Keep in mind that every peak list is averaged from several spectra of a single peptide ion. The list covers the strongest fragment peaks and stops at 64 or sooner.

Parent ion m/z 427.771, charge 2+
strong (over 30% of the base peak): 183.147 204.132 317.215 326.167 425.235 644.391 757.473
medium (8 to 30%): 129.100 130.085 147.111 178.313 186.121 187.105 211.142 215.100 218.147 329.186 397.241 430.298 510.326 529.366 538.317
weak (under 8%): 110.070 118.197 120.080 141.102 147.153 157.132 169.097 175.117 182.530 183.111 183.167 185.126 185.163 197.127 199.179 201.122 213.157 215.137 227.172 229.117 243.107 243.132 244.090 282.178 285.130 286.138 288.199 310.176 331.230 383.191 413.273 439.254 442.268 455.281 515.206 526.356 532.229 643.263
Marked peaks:
* 147.11 = y1 +K
* 204.13 = y2 +G
* 317.22 = y3 +L
* 430.30 = y4 +L
* 529.37 = y5 +V
* 644.39 = y6 +D
* 757.47 = y7 +L
* 211.14 = b2 +PL
* 326.17 = b3 +D
* 425.24 = b4 +V
* 538.32 = b5 +L
* 129.10 = y1-H2O
* 130.09 = y1-NH3
* 186.12 = y2-H2O
* 187.11 = y2-NH3
* 413.27 = y4-NH3
* 183.15 = a2
* 397.24 = a4
* 510.33 = a5
* 185.16 = int(VL-CO)
* 199.18 = int(LL-CO)
* 201.12 = int(LD-CO)
* 213.16 = int(VL)
* 215.10 = int(DV)
* 227.17 = int(LL)
* 229.12 = int(LD)
Candidate sequences:
- PLDVLLGK (prob. 99%)
Chemical formula: C40H71N9O11; Theoretical neutral mass: 853.5273 Da; Source protein: Phosphoribosylformylglycinamidine synthase (purL, P15254); Taxon: Escherichia coli; Residues the ladder does not order: none

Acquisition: Sample species: Escherichia coli. MS/MS fragmentation: HCD.